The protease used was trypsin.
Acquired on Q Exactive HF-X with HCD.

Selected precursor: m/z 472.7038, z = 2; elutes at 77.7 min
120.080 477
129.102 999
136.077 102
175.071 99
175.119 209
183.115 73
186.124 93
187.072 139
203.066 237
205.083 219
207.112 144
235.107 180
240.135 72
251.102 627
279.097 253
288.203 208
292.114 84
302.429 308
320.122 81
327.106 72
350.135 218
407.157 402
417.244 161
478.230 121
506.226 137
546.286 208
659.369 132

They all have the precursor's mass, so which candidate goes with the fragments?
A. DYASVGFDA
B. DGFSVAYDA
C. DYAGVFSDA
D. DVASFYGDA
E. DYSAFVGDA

Answer: C (DYAGVFSDA). Matches (b and y ions) = 3 for A, 4 for B, 6 for C, 1 for D and 2 for E.

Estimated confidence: very high, 99%
Assignments:
- 205.08: y2
- 292.11: y3
- 279.10: b2
- 350.14: b3
- 407.16: b4
- 506.23: b5
- 187.07: y2-H2O
- 251.10: a2
- 478.23: a5
- 175.07: SD-CO internal
- 203.07: SD internal
- 207.11: YA-CO internal
- 235.11: YA internal
- 120.08: Imm-F
- 136.08: Imm-Y